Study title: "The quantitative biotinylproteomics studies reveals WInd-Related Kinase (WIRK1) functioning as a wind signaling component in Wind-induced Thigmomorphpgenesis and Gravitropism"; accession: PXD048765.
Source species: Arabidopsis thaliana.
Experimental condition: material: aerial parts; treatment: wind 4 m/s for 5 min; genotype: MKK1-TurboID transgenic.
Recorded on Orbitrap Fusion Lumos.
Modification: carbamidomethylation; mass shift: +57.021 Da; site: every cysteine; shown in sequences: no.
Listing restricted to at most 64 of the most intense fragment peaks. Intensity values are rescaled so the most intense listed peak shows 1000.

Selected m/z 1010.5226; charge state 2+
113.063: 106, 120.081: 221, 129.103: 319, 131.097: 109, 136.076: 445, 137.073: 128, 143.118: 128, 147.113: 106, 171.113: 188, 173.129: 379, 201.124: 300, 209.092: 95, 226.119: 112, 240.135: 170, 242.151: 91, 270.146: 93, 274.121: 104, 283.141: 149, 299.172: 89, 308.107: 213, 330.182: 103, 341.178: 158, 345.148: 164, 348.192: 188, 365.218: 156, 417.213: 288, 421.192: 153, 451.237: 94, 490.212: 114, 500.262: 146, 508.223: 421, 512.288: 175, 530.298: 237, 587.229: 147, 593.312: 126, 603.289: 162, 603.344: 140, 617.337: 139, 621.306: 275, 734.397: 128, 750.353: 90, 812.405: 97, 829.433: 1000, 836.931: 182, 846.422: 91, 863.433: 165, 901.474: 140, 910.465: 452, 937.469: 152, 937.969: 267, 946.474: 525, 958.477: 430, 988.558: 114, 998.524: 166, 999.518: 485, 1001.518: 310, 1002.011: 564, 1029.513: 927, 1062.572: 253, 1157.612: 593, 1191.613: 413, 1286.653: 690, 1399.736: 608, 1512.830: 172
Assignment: SIFCIIEKAEPERWNK
Conf.: very strong
Also possible: -
Theoretical neutral mass: 2019.0248 Da; Mass error: +2.9 ppm; Taxon: Arabidopsis thaliana; Measured neutral mass: 2019.031 Da; Stretches of unproven order: S1-I2, P11-E12, R13-N15
Assignments:
113.063: 106 unknown, 120.081: 221 imm(F), 129.103: 319 y1-18, 131.097: 109 unknown, 136.076: 445 unknown, 137.073: 128 unknown, 143.118: 128 unknown, 147.113: 106 y1, 171.113: 188 unknown, 173.129: 379 a2, 201.124: 300 b2, 209.092: 95 unknown, 226.119: 112 unknown, 240.135: 170 unknown, 242.151: 91 unknown, 270.146: 93 unknown, 274.121: 104 internal CI, 283.141: 149 unknown, 299.172: 89 unknown, 308.107: 213 internal FC, 330.182: 103 b3-18, 341.178: 158 unknown, 345.148: 164 unknown, 348.192: 188 b3, 365.218: 156 unknown, 417.213: 288 unknown, 421.192: 153 internal IFC, 451.237: 94 unknown, 490.212: 114 b4-18, 500.262: 146 unknown, 508.223: 421 b4, 512.288: 175 unknown, 530.298: 237 unknown, 587.229: 147 unknown, 593.312: 126 a5, 603.289: 162 unknown, 603.344: 140 y4, 617.337: 139 unknown, 621.306: 275 b5, 734.397: 128 b6, 750.353: 90 unknown, 812.405: 97 y6-17, 829.433: 1000 y6, 836.931: 182 y13^2, 846.422: 91 unknown, 863.433: 165 b7, 901.474: 140 unknown, 910.465: 452 y14^2, 937.469: 152 b15^2, 937.969: 267 b15^2+i, 946.474: 525 unknown, 958.477: 430 y7, 988.558: 114 unknown, 998.524: 166 unknown, 999.518: 485 unknown, 1001.518: 310 prec-18^2, 1002.011: 564 prec-17^2, 1029.513: 927 y8, 1062.572: 253 b9, 1157.612: 593 y9, 1191.613: 413 b10, 1286.653: 690 y10, 1399.736: 608 y11, 1512.830: 172 y12